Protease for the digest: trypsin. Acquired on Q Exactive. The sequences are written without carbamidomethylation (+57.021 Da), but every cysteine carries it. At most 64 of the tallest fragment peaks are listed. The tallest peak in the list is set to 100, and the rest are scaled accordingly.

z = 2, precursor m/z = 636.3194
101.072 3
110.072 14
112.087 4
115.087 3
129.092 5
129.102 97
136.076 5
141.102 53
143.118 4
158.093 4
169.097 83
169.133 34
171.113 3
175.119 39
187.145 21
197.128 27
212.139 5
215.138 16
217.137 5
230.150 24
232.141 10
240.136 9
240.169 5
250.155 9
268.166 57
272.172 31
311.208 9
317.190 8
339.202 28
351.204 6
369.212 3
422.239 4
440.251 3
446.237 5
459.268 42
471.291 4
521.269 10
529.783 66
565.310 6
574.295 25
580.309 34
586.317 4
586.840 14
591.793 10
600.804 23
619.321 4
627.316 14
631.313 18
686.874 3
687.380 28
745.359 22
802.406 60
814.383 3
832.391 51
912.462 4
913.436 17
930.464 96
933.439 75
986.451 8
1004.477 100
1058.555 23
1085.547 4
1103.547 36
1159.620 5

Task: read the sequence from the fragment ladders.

The precursor m/z of 636.3194 at charge 2+ translates to a neutral mass of 1270.624 Da.

y ladder, starting at 19.018 for water plus a proton, read from the C-terminus:
y1 175.119: +156.101 = R
y2 232.141: +57.022 = G
y? 459.268: +227.127 = a gap that may be A + R, or L/I + N, or Q + V (this step gives no order)
y? 574.295: +115.027 = D
y? 631.313: +57.018 = G
y? 745.359: +114.046 = N
y? 832.391: +87.032 = S
y? 933.439: +101.048 = T
y? 1004.477: +71.038 = A
y? 1103.547: +99.070 = V
Delta (MH+ - last y): 168.08 = a gap that may be A + P (this step gives no order)

From a start of one proton (1.007), the b ions read from the N-terminal end:
b2 169.097: +168.090 = a gap that may be A + P (this step gives no order)
b3 268.166: +99.069 = V
b4 339.202: +71.036 = A
b5 440.251: +101.049 = T

That gives <gap 168.090>VATSNGD<gap 227.127>GR; these steps do not settle the rest.

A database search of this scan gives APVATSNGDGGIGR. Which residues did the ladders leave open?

168.090: AP, 168.090 by calculation
227.127: GGI, 227.127 by calculation
The peptide's calculated mass is 1270.627 Da.

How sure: 99%
Marked peaks: Imm-R-NH3 (112.087); a2 (141.102); int VA-CO (143.118); y1-NH3 (158.093); b2 (169.097); int PV-CO (169.133); int VA (171.113); y1 (175.119); int PV (197.128); y2 (232.141); a3 (240.169); b3-H2O (250.155); b3 (268.166); a4 (311.208); b4 (339.202); int PVAT (369.212); b5-H2O (422.239); b5 (440.251); y5 (459.268); y6 (574.295); y13-H2O++ (591.793); y13++ (600.804); parent-H2O++ (627.316); y7 (631.313); y8 (745.359); y9-H2O (814.383); y9 (832.391); y10 (933.439); y11 (1004.477); y12 (1103.547)